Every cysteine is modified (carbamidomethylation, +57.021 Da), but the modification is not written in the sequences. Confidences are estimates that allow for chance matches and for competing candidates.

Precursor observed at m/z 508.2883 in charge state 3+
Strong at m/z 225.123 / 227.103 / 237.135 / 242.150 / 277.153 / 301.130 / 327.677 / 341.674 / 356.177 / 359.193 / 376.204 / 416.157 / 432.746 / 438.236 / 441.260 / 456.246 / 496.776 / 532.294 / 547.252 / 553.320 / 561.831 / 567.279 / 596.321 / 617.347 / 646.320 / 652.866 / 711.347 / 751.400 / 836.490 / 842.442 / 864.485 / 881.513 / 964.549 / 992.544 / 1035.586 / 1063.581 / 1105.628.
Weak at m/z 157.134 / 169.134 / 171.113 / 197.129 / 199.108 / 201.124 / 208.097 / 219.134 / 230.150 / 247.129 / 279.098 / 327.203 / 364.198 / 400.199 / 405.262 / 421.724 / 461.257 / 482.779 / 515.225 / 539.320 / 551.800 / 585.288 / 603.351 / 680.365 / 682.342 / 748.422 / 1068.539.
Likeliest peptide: IQPFHRAAAIQAIS, strong, 90%
Modifications: none; Chemical formula: C69H111N21O18; Calculated monoisotopic mass: 1521.8416 Da; Precursor error: +1.0 ppm; Intensity explained: 37%; Bonds covered: 6 of 13; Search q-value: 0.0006; Organism: Mus musculus; Neutral mass: 1521.843 Da
Peak labels: y2-H2O 201.124, y2 219.134, b2-NH3 225.123, b2 242.150, AAAI internal 327.203, b8++ 461.257, b9++ 496.776, b10++ 553.320, b11++ 617.347, b12++ 652.866, PFHRAA internal 680.365, a9 964.549, b9 992.544, b10 1105.628

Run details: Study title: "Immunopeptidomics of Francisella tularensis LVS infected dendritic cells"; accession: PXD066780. The peptides were not produced by a protease digestion step. The data come from Q Exactive.